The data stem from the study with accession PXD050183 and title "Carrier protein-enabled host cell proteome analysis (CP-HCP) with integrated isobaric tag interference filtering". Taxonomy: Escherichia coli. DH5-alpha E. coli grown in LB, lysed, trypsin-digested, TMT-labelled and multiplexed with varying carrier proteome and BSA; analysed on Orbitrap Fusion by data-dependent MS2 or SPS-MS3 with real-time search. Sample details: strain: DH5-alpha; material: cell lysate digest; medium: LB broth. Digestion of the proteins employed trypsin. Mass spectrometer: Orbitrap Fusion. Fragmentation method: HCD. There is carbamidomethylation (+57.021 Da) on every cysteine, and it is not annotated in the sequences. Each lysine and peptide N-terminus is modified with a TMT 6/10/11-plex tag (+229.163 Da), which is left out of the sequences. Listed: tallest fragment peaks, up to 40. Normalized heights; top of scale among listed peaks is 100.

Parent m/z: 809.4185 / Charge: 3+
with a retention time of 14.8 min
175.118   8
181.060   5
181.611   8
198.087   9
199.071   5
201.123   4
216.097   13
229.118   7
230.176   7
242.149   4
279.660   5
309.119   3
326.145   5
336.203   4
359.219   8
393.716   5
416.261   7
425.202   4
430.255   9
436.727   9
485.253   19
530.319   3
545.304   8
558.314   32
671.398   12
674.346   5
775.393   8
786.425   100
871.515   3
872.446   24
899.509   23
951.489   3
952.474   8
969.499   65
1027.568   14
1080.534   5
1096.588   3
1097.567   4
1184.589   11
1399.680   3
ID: EAQLDIQSQSQPPTEEQLR, probability 99%
Elemental formula: C99[13C]4H169N28[15N]O38; Precursor error: +2.0 ppm; Share of listed intensity explained: 79%; Source protein: Cell division protein YtfB (ytfB, P39310)
Fragment ions:
175.118   8 <y(1)>
181.060   5 <unknown>
181.611   8 <unknown>
198.087   9 <internal QS-H2O>
199.071   5 <unknown>
201.123   4 <internal LD-CO>
216.097   13 <internal QS>
229.118   7 <internal LD>
230.176   7 <unknown>
242.149   4 <internal QL>
279.660   5 <unknown>
309.119   3 <unknown>
326.145   5 <unknown>
336.203   4 <unknown>
359.219   8 <unknown>
393.716   5 <unknown>
416.261   7 <y(3)>
425.202   4 <internal PPTE>
430.255   9 <unknown>
436.727   9 <y(7)(2+)>
485.253   19 <y(8)(2+)>
530.319   3 <unknown>
545.304   8 <y(4)>
558.314   32 <unknown>
671.398   12 <b(4)>
674.346   5 <y(5)>
775.393   8 <y(6)>
786.425   100 <b(5)>
871.515   3 <unknown>
872.446   24 <y(7)>
899.509   23 <b(6)>
951.489   3 <y(8)-H2O>
952.474   8 <y(8)-NH3>
969.499   65 <y(8)>
1027.568   14 <b(7)>
1080.534   5 <y(9)-NH3>
1096.588   3 <b(8)-H2O>
1097.567   4 <y(9)>
1184.589   11 <y(10)>
1399.680   3 <y(12)>